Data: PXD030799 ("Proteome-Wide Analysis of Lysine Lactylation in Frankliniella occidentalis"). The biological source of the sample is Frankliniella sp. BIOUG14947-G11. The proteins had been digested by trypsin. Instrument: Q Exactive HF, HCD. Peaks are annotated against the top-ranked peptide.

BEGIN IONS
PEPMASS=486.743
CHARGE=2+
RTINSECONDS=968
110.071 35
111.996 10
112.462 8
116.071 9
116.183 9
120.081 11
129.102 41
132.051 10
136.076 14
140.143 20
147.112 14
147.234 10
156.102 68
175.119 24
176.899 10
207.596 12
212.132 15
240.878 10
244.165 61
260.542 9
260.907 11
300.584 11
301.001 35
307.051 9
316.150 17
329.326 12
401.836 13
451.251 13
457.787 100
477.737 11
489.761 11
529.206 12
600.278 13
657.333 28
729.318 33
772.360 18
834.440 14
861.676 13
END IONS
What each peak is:
244.165  y2
129.102  y1-H2O
110.071  immonium H
729.318  b5
657.333  y5
772.360  y6
316.150  b2
147.112  y1
600.278  b4
529.206  DFHE internal
477.737  prec-H2O 2+
120.081  immonium F
Putative peptide: K[Lactyl]DFHEPK - 90%
Elemental formula: C44H65N11O14
Monoisotopic mass: 971.4712 Da
Intensity explained: 38%
Backbone bonds with an ion: 5 of 6
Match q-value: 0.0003
Measured neutral mass: 971.471 Da